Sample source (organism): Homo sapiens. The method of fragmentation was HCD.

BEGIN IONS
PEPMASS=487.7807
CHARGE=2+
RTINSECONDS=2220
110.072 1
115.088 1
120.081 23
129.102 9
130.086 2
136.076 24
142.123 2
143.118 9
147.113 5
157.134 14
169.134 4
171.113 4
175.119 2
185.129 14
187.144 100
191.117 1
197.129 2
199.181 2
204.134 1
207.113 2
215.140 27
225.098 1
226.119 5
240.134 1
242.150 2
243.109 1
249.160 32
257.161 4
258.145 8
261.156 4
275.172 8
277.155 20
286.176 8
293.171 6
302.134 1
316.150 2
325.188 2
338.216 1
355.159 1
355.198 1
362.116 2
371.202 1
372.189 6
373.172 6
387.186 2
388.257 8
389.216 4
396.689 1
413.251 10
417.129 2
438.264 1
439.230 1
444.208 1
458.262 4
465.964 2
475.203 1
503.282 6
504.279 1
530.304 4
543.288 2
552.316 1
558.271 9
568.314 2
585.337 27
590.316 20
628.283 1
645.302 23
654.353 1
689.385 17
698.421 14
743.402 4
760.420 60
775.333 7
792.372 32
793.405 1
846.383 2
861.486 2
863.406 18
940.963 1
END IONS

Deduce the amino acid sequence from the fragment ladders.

A neutral mass of 973.547 Da follows from the precursor at m/z 487.7807 with charge 2+.

y ions read from the C-terminal end; the starting point is water plus a proton (19.018):
y1 147.113: +128.095 = K
y2 275.172: +128.059 = Q
y3 388.257: +113.085 = L/I
y4 503.282: +115.025 = D
y5 590.316: +87.034 = S
y6 689.385: +99.069 = V
y7 760.420: +71.035 = A
Final y -> MH+: 214.13 = tentatively L/I + T, order unknown

b ladder, read from the N-terminal end, beginning with a proton (1.007):
b2 215.140: +214.133 = tentatively L/I + T, order unknown
b3 286.176: +71.036 = A

Putting the steps together: <214.133>AVSDLQK. This is not a full sequence. L is written for L/I.

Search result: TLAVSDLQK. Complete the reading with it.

214.133 Da is TL, whose residues add up to 214.132.
The whole peptide comes to 973.544 Da, against 973.547 measured.

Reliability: 0.99
What each peak is:
- 187.144: a2
- 760.420: y7
- 215.140: b2
- 590.316: y5
- 689.385: y6
- 185.129: int LA
- 157.134: int LA-CO
- 143.118: int AV-CO
- 129.102: y1-H2O
- 258.145: y2-NH3
- 388.257: y3
- 275.172: y2
- 286.176: b3
- 373.172: int AVSD
- 503.282: y4
- 147.113: y1
- 257.161: y2-H2O
- 743.402: y7-NH3
- 171.113: int AV
- 316.150: int SDL
- 197.129: b2-H2O
- 130.086: y1-NH3
- 242.150: int LQ
- 302.134: int VSD
- 444.208: int SDLQ